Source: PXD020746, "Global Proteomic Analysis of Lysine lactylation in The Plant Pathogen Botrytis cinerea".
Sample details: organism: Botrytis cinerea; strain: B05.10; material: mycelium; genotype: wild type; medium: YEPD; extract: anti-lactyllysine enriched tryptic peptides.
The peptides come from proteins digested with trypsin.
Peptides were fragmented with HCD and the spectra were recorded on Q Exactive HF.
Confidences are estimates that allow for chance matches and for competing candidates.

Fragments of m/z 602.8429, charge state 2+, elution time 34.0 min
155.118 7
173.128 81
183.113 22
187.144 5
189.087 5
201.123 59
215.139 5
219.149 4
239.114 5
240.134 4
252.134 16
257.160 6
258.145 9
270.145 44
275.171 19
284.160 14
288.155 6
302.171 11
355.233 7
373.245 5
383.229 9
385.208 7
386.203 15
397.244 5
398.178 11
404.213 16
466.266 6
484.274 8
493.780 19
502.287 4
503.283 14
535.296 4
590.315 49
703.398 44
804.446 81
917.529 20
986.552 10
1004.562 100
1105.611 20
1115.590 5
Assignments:
- 173.13: a2
- 183.11: b2-H2O
- 187.14: LT-CO internal
- 189.09: TS internal
- 201.12: b2
- 215.14: LT internal
- 257.16: y2-H2O
- 258.15: y2-NH3
- 270.15: b3-H2O
- 275.17: y2
- 284.16: TSL-H2O internal
- 288.16: b3
- 302.17: TSL internal
- 383.23: b4-H2O
- 386.20: y3-H2O
- 404.21: y3
- 484.27: b5-H2O
- 493.78: y9-H2O^2
- 502.29: b5
- 503.28: y4
- 590.32: y5
- 703.40: y6
- 804.45: y7
- 917.53: y8
- 986.55: y9-H2O
- 1004.56: y9
- 1105.61: y10
Peptide call: VTSLTLSVEQK
ID confidence: 99%
Elemental formula: C52H93N13O19
Monoisotopic mass: 1203.6711 Da
Precursor mass error: +0.1 ppm
Matched intensity: 89%